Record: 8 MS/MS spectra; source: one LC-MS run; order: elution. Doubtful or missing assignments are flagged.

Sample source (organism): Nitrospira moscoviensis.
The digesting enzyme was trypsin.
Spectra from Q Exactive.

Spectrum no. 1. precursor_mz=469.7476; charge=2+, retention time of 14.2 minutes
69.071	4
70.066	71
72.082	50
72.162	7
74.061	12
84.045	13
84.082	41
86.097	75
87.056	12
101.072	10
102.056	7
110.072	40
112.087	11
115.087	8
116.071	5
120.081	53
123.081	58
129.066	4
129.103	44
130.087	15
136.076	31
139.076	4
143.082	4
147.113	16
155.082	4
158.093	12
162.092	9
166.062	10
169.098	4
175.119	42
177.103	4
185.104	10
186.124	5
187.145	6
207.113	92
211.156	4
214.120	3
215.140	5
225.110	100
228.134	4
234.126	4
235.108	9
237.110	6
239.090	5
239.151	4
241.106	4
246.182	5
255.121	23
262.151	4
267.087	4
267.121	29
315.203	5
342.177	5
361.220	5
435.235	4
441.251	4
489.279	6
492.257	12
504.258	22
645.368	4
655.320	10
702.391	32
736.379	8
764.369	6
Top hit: [Formyl]-RVYGPYR (prob. 70%); anything else (prob. 30%)
Precursor neutral mass: 937.481 Da
Ion assignments: 70.066 is imm(P); 72.082 is imm(V); 175.119 is y1; 136.076 is imm(Y); 504.258 is b4; 158.093 is y1-NH3; 492.257 is y4; 112.087 is imm(R-NH3); 655.320 is y5; 185.104 is b1; 736.379 is a6; 764.369 is b6; 435.235 is y3

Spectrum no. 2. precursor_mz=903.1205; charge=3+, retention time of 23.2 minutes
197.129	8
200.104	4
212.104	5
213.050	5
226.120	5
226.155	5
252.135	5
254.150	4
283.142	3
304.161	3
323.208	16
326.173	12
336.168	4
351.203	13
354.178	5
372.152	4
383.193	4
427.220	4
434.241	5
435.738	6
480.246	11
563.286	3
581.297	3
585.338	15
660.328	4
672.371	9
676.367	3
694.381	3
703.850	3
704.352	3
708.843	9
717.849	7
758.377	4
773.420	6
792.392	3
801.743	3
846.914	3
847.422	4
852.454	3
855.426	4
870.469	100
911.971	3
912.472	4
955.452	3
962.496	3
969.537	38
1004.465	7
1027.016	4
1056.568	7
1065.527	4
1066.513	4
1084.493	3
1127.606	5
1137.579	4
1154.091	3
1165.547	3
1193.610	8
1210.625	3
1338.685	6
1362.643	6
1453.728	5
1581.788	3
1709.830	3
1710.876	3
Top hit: AGAPGPVETIQQDQM[Carbamidomethyl]ASVPTSPAIER (prob. 15%); AGAPGPVETIQQD[Carbamidomethyl]QMASVPTSPAIER (prob. 10%); AGAPGPVE[Carbamidomethyl]TIQQDQMASVPTSPAIER (prob. 10%); anything else (prob. 65%)
These differ only in where the modification sits.
Precursor neutral mass: 2706.340 Da
Ion assignments, taking the likeliest candidate: 870.469 is y8; 969.537 is y9; 585.338 is y5; 351.203 is internal PGPV; 326.173 is internal PVE; 480.246 is internal PGPVE; 672.371 is y6; 197.129 is internal PV; 1056.568 is y10; 435.738 is y8++; 773.420 is y7; 354.178 is b5; 252.135 is internal PGP; 1127.606 is y11; 226.120 is internal GAP; 254.150 is internal GPV; 200.104 is b3; 427.220 is y8-NH3++; 383.193 is internal GPVE; 372.152 is internal QQD; 336.168 is b5-H2O; 283.142 is internal GAPG; 304.161 is y2; 581.297 is internal PGPVET; 852.454 is y8-H2O

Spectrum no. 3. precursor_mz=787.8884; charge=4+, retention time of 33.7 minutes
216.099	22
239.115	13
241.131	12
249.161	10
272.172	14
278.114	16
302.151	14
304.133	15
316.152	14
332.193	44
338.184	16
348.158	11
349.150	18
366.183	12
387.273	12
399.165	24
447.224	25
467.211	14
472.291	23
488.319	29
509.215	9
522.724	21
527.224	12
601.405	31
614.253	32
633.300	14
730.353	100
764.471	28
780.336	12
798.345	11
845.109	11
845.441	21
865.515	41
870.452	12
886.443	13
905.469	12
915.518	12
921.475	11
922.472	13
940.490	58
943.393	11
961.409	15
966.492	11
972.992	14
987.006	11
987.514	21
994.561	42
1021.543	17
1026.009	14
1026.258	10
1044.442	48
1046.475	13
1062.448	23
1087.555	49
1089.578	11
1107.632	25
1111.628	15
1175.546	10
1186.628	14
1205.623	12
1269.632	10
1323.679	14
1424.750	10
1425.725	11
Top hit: TNSSHSPSYTIYNASITHVFPLPWDGQK picked at isotope +1 (prob. 99%)
Elemental formula: C143H207N37O44
Calculated mass: 3146.5098 Da
Precursor neutral mass: 3147.524 Da (M+1 peak)
Ion assignments: 730.353 is y6; 940.490 is y8; 1087.555 is y9; 1044.442 is b10-H2O; 332.193 is y3; 614.253 is b6; 447.224 is y4; 399.165 is internal PWD; 1062.448 is b10; 216.099 is b2; 522.724 is b10-H2O++; 845.441 is y22+++; 987.514 is y17++ isotope; 349.150 is internal YNA; 278.114 is internal YN; 338.184 is internal THV; 961.409 is b9; 633.300 is y5; 1186.628 is y10; 1323.679 is y11; 239.115 is internal TH; 922.472 is y8-H2O; 905.469 is y16++; 780.336 is b8-H2O; 527.224 is b5; 987.006 is y17++; 798.345 is b8; 943.393 is b9-H2O; 348.158 is internal PSY; 1424.750 is y12; 1175.546 is b11; 509.215 is b5-H2O

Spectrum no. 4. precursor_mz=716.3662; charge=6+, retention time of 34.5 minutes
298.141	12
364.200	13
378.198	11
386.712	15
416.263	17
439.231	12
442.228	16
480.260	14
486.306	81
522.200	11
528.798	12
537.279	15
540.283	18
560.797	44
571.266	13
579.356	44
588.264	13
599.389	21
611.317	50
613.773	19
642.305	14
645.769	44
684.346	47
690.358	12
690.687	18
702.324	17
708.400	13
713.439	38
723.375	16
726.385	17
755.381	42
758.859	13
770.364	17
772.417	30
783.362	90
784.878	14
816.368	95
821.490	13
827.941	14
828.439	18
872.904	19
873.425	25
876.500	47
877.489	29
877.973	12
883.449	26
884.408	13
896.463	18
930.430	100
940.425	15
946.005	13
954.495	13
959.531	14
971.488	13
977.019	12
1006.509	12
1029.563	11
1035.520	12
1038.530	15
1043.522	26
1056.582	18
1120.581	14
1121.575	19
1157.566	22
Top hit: LASHAGFAQAQVSLWDRVAVTGGIRQDHYNIFGDATTYR picked at isotope +1 (prob. 85%); anything else (prob. 15%)
Elemental formula: C191H287N57O57
Calculated mass: 4291.1311 Da
Precursor neutral mass: 4292.154 Da (M+1 peak)
Ion assignments: 930.430 is y8; 783.362 is y7; 611.317 is y5; 684.346 is b7; 755.381 is b8; 883.449 is b9; 1043.522 is y9; 1157.566 is y10; 1121.575 is b31+++; 540.283 is y4; 442.228 is b9++; 537.279 is b6; 480.260 is b5; 954.495 is b10; 439.231 is y3; 378.198 is b8++

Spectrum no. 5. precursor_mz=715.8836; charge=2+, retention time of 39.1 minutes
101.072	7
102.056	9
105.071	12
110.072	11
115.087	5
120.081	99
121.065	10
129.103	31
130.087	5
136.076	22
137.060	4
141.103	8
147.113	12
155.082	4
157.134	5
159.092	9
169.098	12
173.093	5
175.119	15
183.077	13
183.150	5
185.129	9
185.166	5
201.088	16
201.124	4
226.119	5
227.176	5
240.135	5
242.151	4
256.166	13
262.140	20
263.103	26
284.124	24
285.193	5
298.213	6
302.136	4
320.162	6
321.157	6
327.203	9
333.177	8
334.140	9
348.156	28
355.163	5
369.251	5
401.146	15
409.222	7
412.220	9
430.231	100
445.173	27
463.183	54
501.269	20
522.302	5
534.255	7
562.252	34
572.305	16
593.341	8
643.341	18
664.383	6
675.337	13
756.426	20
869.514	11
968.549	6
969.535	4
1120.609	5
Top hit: [Formyl]-TAFDVILAAAPADK (prob. 90%)
Elemental formula: C65H103N15O21
Calculated mass: 1429.7453 Da
Precursor neutral mass: 1429.753 Da
Ion assignments: 430.231 is y4; 120.081 is imm(F); 463.183 is b4; 562.252 is b5; 129.103 is y1-H2O; 348.156 is b3; 445.173 is b4-H2O; 263.103 is internal FD; 284.124 is internal PAD; 501.269 is y5; 262.140 is y2; 756.426 is y8; 643.341 is y7; 572.305 is y6; 201.088 is b2; 256.166 is internal LAA; 183.077 is b2-H2O; 675.337 is b6; 169.098 is internal AP; 147.113 is y1; 869.514 is y9; 412.220 is y4-H2O; 334.140 is internal AFD; 102.056 is a1; 327.203 is internal LAAA; 185.129 is internal LA; 141.103 is internal AP-CO; 333.177 is y3; 534.255 is a5; 320.162 is a3; 298.213 is internal ILA; 227.176 is internal IL; 130.087 is y1-NH3; 355.163 is internal APAD; 240.135 is internal AAP; 369.251 is internal ILAA; 157.134 is internal LA-CO; 173.093 is a2

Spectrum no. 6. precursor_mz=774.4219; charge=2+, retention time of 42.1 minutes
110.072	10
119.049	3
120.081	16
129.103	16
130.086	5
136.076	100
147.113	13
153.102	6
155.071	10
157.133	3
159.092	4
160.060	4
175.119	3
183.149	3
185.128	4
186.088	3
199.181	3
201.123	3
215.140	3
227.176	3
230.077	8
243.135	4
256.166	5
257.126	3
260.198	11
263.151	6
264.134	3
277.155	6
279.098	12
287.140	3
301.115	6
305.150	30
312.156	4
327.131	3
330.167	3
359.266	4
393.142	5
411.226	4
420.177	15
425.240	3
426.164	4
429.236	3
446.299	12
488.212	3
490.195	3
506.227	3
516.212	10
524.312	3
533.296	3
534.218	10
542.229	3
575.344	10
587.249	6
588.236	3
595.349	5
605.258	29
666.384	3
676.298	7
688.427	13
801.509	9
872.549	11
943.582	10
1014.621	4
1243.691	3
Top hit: [Formyl]-LYDNAAAIIESVIK (prob. 80%); anything else (prob. 20%)
Precursor neutral mass: 1546.829 Da
Ion assignments: 136.076 is imm(Y); 305.150 is b2; 605.258 is b5; 129.103 is y1-H2O; 420.177 is b3; 147.113 is y1; 688.427 is y6; 446.299 is y4; 279.098 is internal YD; 260.198 is y2; 872.549 is y8; 575.344 is y5; 516.212 is b4-H2O; 943.582 is y9; 534.218 is b4; 801.509 is y7; 230.077 is internal DN; 676.298 is b6; 301.115 is internal DNA; 277.155 is a2; 587.249 is b5-H2O; 130.086 is y1-NH3; 393.142 is internal YDN; 256.166 is internal AAI; 1014.621 is y10; 359.266 is y3; 243.135 is internal IE; 185.128 is internal AI; 312.156 is internal IES-H2O; 227.176 is internal II; 186.088 is internal NA; 1243.691 is y12; 287.140 is b2-H2O; 588.236 is b5-NH3; 215.140 is internal IE-CO; 257.126 is internal NAA; 199.181 is internal II-CO; 157.133 is internal AI-CO; 429.236 is internal IESV; 330.167 is internal IES; 506.227 is a4

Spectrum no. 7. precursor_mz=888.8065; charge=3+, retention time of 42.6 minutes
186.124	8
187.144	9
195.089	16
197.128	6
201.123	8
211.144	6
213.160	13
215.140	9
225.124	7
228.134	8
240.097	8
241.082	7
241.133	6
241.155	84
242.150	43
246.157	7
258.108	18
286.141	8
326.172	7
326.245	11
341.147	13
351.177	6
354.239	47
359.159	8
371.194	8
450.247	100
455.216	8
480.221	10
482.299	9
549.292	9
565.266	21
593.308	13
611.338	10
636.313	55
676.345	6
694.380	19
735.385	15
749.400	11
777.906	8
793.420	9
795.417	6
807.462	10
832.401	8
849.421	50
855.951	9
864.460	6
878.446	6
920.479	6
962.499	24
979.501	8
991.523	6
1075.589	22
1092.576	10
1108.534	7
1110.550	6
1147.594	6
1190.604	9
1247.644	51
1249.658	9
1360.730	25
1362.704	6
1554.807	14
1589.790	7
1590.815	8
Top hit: [Formyl]-VILQETLEGVGHLGDLINVADGFAR (prob. 85%); anything else (prob. 15%)
Elemental formula: C118H190N32O38
Calculated mass: 2663.3919 Da
Precursor neutral mass: 2663.398 Da
Ion assignments: 450.247 is y4; 241.155 is b2; 636.313 is y6; 1247.644 is y12; 849.421 is y8; 354.239 is b3; 242.150 is internal LQ; 1360.730 is y13; 962.499 is y9; 1075.589 is y10; 565.266 is y5; 694.380 is b6-H2O; 258.108 is internal QE; 195.089 is internal GH; 735.385 is y7; 1554.807 is y15; 341.147 is internal QET-H2O; 213.160 is a2; 326.245 is a3; 749.400 is y14++; 807.462 is b7-H2O; 1092.576 is b10-H2O; 611.338 is b5; 187.144 is internal TL-CO; 1190.604 is y11; 482.299 is b4; 215.140 is internal TL; 855.951 is y17++; 228.134 is internal IN; 359.159 is internal QET; 832.401 is y8-NH3; 240.097 is internal QE-H2O; 371.194 is internal LQE; 777.906 is y15++; 286.141 is internal EGV; 246.157 is y2; 795.417 is b15++; 920.479 is y18++; 1147.594 is y22-NH3++; 351.177 is internal GVGH; 197.128 is internal TL-H2O

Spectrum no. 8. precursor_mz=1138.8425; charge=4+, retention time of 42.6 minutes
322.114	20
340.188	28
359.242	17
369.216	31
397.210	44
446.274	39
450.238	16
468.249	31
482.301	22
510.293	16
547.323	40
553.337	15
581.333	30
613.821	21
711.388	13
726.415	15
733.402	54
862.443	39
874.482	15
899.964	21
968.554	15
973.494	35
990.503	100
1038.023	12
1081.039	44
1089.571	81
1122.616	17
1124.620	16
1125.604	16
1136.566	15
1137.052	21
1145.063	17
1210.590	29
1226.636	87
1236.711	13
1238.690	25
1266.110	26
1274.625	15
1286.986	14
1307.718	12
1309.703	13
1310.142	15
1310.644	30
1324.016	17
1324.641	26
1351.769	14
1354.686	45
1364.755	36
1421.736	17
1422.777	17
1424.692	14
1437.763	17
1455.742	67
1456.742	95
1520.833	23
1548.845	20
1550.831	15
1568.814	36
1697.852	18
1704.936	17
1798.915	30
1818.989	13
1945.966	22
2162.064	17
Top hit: AIGPEILEDLVRLEGVNLAQMQSQFTELTQHVQEWTSLAR picked at isotope +2 (prob. 90%); AIGPEILEDLVRLEGVN[Deamidated]LAQMQSQFTELTQHVQEWTSLAR picked at isotope +1 (prob. 10%)
Deamidation and a 13C precursor both add about 1 Da.
Elemental formula: C200H321N55O64S
Calculated mass: 4549.3275 Da
Precursor neutral mass: 4551.341 Da (M+2 peak)
Ion assignments, taking the likeliest candidate: 990.503 is y8; 1456.742 is y12 isotope; 1226.636 is y10; 1089.571 is y9; 1455.742 is y12; 733.402 is y6; 1354.686 is y11; 1081.039 is y18++; 397.210 is internal IGPE; 547.323 is y5; 446.274 is y4; 862.443 is y7; 1568.814 is y13; 973.494 is y16++; 468.249 is b5; 1310.644 is y22++ isotope; 581.333 is b6; 1798.915 is y15; 1210.590 is y20++; 340.188 is internal PEI; 1266.110 is y21-NH3++; 1945.966 is y16; 899.964 is y15++; 613.821 is y10++; 1548.845 is b14; 1697.852 is y14; 359.242 is y3; 1324.016 is y34+++; 1122.616 is b21-H2O++; 1145.063 is y19++; 1704.936 is b16; 450.238 is b5-H2O; 1550.831 is y13-H2O; 1136.566 is y19-NH3++; 553.337 is a6; 1274.625 is y21++; 1310.142 is y22++; 1818.989 is b17